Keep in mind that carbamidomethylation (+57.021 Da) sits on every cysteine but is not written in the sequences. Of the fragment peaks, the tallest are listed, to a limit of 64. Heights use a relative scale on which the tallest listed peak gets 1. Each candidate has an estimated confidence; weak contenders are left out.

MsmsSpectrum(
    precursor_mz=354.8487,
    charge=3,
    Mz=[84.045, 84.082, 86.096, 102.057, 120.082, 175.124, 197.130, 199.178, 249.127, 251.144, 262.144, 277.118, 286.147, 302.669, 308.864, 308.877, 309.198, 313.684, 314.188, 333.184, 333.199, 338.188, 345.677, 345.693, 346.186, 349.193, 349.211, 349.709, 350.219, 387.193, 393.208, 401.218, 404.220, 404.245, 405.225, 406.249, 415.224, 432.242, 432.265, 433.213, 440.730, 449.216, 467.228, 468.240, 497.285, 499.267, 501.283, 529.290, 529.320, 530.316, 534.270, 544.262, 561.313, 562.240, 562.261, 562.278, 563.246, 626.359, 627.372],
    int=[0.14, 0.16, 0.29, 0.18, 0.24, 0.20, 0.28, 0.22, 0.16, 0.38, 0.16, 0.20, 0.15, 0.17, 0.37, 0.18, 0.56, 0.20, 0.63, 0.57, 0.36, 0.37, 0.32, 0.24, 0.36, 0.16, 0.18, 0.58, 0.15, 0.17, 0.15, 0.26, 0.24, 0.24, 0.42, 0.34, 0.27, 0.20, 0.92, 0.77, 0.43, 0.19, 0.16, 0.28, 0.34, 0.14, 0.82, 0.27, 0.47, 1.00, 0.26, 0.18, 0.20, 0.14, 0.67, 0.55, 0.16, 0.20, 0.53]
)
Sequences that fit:
#1 REFEPASAR [near certain]
PTMs: none
Chemical formula: C45H71N15O15
Monoisotopic mass: 1061.5254 Da
Mass error: -1.1 ppm
Explained intensity: 15%
Identified fragments: {"Imm-F": 120.082, "b2": 286.147, "y3": 333.184, "y4-NH3": 387.193, "y4": 404.220, "b3": 433.213, "b4": 562.261}

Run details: Sample origin: Homo sapiens. Enzyme used for proteolysis: trypsin. Measurements were performed with TripleTOF 5600 as the instrument.